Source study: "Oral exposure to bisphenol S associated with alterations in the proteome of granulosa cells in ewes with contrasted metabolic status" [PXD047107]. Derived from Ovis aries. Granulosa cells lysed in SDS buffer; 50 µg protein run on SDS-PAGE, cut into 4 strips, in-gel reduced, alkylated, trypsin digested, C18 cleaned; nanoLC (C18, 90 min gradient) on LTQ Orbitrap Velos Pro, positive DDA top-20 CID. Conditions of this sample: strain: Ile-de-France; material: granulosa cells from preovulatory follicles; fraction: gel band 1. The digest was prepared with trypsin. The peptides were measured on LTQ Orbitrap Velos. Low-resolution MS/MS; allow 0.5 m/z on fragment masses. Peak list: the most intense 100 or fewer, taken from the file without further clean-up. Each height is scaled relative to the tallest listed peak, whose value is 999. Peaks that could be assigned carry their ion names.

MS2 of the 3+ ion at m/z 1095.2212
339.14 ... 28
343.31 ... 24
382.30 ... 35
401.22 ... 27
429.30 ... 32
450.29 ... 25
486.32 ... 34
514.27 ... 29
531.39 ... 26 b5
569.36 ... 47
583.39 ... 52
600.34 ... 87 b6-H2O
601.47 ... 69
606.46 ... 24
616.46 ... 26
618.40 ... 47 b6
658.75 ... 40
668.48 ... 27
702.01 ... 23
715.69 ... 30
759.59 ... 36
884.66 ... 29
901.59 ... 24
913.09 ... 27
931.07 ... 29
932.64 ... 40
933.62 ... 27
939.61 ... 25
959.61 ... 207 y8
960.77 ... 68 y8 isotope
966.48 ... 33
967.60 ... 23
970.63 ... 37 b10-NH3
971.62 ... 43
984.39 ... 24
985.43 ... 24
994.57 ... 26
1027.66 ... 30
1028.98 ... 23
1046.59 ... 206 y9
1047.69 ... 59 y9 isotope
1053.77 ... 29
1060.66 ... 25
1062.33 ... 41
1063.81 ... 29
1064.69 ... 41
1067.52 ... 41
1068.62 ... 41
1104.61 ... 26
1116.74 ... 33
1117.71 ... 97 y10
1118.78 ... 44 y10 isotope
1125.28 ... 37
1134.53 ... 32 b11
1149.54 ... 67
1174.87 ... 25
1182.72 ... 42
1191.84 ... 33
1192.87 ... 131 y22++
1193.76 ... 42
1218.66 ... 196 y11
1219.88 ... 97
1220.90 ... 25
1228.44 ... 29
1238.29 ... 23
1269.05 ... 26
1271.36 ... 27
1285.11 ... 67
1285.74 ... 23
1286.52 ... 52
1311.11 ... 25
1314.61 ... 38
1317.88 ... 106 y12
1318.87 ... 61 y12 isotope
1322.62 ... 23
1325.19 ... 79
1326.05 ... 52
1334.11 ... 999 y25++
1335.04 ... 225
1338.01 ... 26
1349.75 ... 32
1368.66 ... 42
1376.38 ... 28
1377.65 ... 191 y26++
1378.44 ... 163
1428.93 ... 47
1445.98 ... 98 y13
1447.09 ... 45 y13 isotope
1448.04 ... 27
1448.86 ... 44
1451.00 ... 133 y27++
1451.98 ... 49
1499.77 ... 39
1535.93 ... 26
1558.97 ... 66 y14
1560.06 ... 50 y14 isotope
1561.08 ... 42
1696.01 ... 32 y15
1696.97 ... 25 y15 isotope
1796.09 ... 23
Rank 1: VGLNFSPGQSFPASQAHLQVTASPE(+14.02)SLC(+57.02)ALR
Posterior probability: 0.70
Close rivals: VGLNFSPGQSFPASQAHLQVTASPESLC(+57.02)ALR(+14.02), probability 0.10
Measured neutral mass: 3282.642 Da